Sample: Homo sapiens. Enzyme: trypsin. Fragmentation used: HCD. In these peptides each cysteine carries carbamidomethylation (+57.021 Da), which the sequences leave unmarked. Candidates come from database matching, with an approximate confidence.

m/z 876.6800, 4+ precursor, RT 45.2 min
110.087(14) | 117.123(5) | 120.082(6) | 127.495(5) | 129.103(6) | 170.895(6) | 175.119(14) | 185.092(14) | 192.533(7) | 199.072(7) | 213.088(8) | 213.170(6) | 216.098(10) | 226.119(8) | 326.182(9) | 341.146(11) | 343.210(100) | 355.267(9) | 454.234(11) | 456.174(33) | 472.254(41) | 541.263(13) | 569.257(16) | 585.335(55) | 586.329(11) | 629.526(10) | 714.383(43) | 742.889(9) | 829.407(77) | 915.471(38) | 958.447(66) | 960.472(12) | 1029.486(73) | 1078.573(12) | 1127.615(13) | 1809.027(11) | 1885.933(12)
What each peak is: 175.119 -> y1; 343.210 -> y3; 472.254 -> y4; 585.335 -> y5; 714.383 -> y6; 829.407 -> y7; 958.447 -> y8; 1029.486 -> y9; 213.088 -> b2; 341.146 -> b3; 456.174 -> b4; 569.257 -> b5; 326.182 -> y3-NH3; 185.092 -> a2; 541.263 -> a5; 216.098 -> int. NT; 226.119 -> int. PQ; 120.082 -> imm F
Best match: DPQDILEVKERVEKNTMFSSQAEDELEPAR, probability 90%
Modifications: none
Chemical formula: C148H239N41O55S
Bonds covered: 12 of 29
Taxon: Homo sapiens
Observed mass: 3502.691 Da
Residues whose order the peaks leave open: D1-P2, L6-Q21, P28-A29